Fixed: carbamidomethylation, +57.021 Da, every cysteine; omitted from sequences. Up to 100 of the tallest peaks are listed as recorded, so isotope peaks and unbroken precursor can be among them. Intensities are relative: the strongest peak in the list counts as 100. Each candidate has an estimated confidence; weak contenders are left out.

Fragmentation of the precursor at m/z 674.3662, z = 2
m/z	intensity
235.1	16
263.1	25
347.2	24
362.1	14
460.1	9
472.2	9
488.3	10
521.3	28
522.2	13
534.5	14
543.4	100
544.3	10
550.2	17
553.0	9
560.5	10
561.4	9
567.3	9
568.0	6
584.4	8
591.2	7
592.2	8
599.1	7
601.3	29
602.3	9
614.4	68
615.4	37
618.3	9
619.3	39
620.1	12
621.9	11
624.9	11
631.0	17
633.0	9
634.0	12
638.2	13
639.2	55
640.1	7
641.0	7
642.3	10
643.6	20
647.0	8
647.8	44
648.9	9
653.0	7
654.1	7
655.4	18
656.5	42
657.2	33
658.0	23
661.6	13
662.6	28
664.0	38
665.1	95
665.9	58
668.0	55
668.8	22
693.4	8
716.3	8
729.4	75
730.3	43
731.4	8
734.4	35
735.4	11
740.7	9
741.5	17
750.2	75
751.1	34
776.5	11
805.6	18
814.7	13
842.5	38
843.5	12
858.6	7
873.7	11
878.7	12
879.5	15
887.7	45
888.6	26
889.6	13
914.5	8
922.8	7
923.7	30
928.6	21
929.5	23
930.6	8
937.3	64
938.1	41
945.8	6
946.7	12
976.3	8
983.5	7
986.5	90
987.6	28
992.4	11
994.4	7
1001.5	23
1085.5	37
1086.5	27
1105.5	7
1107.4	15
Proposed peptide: VYVGSLDPAVTAR
Chance of being right: 0.99
Mods: none
Calculated mass: 1346.7194 Da
Precursor mass error: -1.2 ppm
Intensity explained: 41%
Fragment ions: y11^2 (543.4), parent-H2O^2 (665.1), y10 (986.5), y7 (729.4), y6 (614.4), y7 M+1 (730.3), b6 (619.3), y8 (842.5), y11 (1085.5), b7 (734.4), b6-H2O (601.3), y10 M+1 (987.6), y11 M+1 (1086.5), b2 (263.1), y3 (347.2), b10 (1001.5), y9 (929.5), a2 (235.1), b3 (362.1), b6 M+1 (620.1), y8 M+1 (843.5), b7 M+1 (735.4), y12^2 (624.9), b5-H2O (488.3), b6-H2O M+1 (602.3), y9 M+1 (930.6), b7-H2O (716.3), b10-H2O (983.5)

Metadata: Digestion: trypsin. Fragmentation by CID. MS2 resolution: low (0.5 m/z tolerance).